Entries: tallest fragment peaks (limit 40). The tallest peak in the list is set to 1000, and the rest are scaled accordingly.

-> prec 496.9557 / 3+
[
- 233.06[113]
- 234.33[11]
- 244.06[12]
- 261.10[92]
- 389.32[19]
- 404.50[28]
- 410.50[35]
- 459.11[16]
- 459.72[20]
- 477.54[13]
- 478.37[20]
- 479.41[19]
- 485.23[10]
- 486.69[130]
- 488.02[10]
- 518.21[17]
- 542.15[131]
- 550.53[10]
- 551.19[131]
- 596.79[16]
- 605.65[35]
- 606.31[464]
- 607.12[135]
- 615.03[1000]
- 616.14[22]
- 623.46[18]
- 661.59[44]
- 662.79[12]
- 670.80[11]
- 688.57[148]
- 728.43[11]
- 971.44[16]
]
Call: ETGTEVVMRILLK (about even)
Neutral mass: 1487.845 Da
Ions assigned:
486.69 y(8)^2
551.19 y(9)^2
615.03 b(11)^2
542.15 y(9)-18^2
606.31 b(11)-18^2

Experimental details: This one is from Mus musculus. Conditions of this sample: run type: fraction series; material: bone marrow-derived macrophage conditioned medium; medium: serum-free medium; time: 24 hours culture; extract: SDS-PAGE gel slices, in-gel trypsin digest. The proteins were cleaved with trypsin. Recorded on LTQ Orbitrap. MS2 resolution: low (0.5 m/z tolerance).